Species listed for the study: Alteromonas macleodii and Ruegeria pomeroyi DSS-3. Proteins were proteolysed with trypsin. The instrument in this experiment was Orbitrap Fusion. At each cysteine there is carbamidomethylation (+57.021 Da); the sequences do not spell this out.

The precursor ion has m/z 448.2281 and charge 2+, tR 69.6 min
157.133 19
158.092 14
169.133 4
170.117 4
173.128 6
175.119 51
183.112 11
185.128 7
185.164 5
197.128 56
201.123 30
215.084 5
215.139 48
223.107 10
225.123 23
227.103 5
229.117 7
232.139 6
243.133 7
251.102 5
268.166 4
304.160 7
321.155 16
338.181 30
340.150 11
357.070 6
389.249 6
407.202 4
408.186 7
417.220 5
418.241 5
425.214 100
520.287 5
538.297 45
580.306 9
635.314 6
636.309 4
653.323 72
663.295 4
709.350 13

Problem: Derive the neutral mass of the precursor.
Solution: 894.442 Da, the result of (m/z minus 1.00728) times 2.

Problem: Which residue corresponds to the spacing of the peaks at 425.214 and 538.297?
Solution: The gap equals 113.083 and corresponds to leucine or isoleucine (L/I), which has a residue mass of 113.084.

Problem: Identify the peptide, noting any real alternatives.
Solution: ELDLSYR
Reliability: secure, 99%

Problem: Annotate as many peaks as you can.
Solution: 175.119 y1 | 338.181 y2 | 425.214 y3 | 538.297 y4 | 653.323 y5 | 243.133 b2 | 158.092 y1-NH3 | 321.155 y2-NH3 | 407.202 y3-H2O | 408.186 y3-NH3 | 520.287 y4-H2O | 635.314 y5-H2O | 225.123 b2-H2O | 340.150 b3-H2O | 215.139 a2 | 173.128 internal LS-CO | 183.112 internal LS-H2O | 201.123 internal LS | 223.107 internal SY-CO | 229.117 internal LD | 251.102 internal SY